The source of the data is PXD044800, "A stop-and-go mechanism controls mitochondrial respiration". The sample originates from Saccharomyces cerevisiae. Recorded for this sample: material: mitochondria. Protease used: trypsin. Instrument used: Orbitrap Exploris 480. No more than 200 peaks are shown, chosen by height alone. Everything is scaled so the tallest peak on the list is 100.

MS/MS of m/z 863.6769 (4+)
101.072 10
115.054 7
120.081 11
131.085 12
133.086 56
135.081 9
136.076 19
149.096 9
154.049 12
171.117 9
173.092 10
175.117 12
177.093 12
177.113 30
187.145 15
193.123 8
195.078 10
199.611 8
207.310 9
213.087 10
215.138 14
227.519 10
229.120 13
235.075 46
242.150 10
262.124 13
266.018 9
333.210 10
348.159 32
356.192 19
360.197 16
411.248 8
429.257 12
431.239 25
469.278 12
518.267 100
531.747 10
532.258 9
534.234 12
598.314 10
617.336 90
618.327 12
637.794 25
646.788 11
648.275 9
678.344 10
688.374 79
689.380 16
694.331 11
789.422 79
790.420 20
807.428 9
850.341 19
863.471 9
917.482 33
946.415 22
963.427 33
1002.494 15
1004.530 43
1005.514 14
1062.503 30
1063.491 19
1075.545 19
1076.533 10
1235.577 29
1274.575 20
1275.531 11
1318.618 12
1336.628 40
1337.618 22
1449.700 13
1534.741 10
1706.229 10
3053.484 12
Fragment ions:
175.117  y1
360.197  y3
431.239  y4
518.267  y5
617.336  y6
688.374  y7
789.422  y8
917.482  y9
1004.530  y10
1075.545  y11
1235.577  y12
1336.628  y13
1449.700  y14
235.075  b2
348.159  b3
534.234  b4
648.275  b5
850.341  b7
963.427  b8
1062.503  b9
1318.618  y13-H2O
946.415  b8-NH3
1274.575  b11-H2O
173.092  internal TA
187.145  internal TL-CO
215.138  internal TL
229.120  internal DL
242.150  internal LQ
356.192  internal LQN
469.278  internal LQNL
101.072  imm. Q
689.380  y7 M+1
790.420  y8 M+1
Proposed peptide: SM(+15.99)IWNSDLVETLELQNLLTC(+57.02)ASQTAVSAANR (secure, 99%)
PTMs: oxidation on M2 and carbamidomethylation on C20
Monoisotopic mass: 3450.6759 Da
Precursor error: +0.7 ppm
Share of listed intensity explained: 64%
Bond coverage: 20 of 30
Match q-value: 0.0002
Precursor neutral mass: 3450.678 Da
Order not shown by the fragments: S1-M2, S6-D7, E10-L17, A29-N30